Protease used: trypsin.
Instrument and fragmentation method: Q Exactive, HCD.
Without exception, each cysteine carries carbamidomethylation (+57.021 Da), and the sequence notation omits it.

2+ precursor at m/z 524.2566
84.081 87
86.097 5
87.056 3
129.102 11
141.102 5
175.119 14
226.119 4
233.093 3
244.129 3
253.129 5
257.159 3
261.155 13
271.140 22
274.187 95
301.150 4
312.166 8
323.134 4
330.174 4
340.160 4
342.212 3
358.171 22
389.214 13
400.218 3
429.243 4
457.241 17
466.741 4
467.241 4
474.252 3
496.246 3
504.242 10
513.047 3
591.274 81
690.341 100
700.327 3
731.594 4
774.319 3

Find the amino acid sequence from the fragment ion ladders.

Precursor neutral mass is 1046.499 Da (m/z 524.2566, charge state 2+).

y fragments, read from the C-terminus, starting with one water and one proton (19.018):
y1 175.119: +156.101 = R
y2 274.187: +99.068 = V
y3 389.214: +115.027 = D
y4 504.242: +115.028 = D
y5 591.274: +87.032 = S
y6 690.341: +99.067 = V
What remains between the final y ion and the whole peptide (MH+)? 357.16 = unidentified residues

The b ions, taken from the N-terminus, build up from a proton (1.007):
b(n) 358.171: +357.164 = unidentified residues
b(n) 457.241: +99.070 = V
b(n) 774.319: +317.078 = unidentified residues
Remainder from the last b ion to MH+ minus water: 255.18 = a gap that may be R + V (this step gives no order)

These steps get as far as <gap 357.164>VSDDVR, leaving the gaps open.

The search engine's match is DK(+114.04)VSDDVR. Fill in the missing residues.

357.164 Da is DK(+114.04), whose residues add up to 357.165.
Total: 1046.499 Da calculated, 1046.499 Da from the precursor.

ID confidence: confident
Fragment assignments: 175.119: y1; 274.187: y2; 389.214: y3; 504.242: y4; 591.274: y5; 690.341: y6; 466.741: y7(2+); 358.171: b2; 457.241: b3; 774.319: b6; 257.159: y2-NH3; 340.160: b2-H2O; 330.174: a2; 429.243: a3; 342.212: int K(+114.04)V; 467.241: y7(2+) iso1